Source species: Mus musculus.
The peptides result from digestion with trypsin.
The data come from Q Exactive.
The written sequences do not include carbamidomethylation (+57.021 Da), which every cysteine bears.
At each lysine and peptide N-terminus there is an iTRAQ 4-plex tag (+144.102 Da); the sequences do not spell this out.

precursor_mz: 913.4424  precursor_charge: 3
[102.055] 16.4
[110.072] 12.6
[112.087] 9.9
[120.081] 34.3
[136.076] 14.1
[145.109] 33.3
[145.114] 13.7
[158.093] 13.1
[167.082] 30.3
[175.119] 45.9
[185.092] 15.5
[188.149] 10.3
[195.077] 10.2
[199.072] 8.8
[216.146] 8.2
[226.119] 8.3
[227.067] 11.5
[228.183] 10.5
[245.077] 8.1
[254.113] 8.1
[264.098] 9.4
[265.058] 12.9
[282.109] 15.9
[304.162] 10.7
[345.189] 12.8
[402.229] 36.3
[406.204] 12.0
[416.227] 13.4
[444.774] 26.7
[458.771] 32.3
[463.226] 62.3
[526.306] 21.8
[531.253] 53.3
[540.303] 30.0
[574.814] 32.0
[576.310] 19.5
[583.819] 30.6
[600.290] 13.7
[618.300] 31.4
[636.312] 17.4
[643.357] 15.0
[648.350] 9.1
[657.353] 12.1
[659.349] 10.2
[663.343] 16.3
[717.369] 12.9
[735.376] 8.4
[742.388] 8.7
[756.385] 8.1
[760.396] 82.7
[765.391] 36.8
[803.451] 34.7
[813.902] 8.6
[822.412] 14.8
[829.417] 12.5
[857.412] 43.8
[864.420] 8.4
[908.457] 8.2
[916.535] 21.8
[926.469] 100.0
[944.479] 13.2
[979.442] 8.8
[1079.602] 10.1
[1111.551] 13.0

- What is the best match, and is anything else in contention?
    AEADKIYSFTDNAPS[Phospho]PSIGGSSR | 90%

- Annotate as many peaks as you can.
  y1 175.119
y4 406.204
y5 463.226
y6 576.310
y7 663.343
y8 760.396
b1 216.146
b2 345.189
b3 416.227
b4 531.253
b5 803.451
b5 2+ 402.229
b6 916.535
b6 2+ 458.771
b7 1079.602
b7 2+ 540.303
b8 2+ 583.819
b9 2+ 657.353
b11 2+ 765.391
b12 2+ 822.412
y1-NH3 158.093
y8-H2O 742.388
y9-H3PO4 829.417
y10-H3PO4 926.469
y12-H3PO4 1111.551
b8-H2O 2+ 574.814
b9-H2O 2+ 648.350
b11-H2O 2+ 756.385
b12-NH3 2+ 813.902
a1 188.149
internal PS-H2O 167.082
internal PS 185.092
internal PS[Phospho] 265.058
Imm-E 102.055
Imm-R-NH3 112.087
Imm-F 120.081
Imm-Y 136.076
intact tag 145.109

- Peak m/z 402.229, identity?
  m/z 402.229 = b5 2+; the first 5 residues (AEADK), charge 2+.

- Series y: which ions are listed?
  y1, y4, y5, y6, y7 and y8.

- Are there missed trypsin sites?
  Missed cleavages: 1; C-terminal to K5.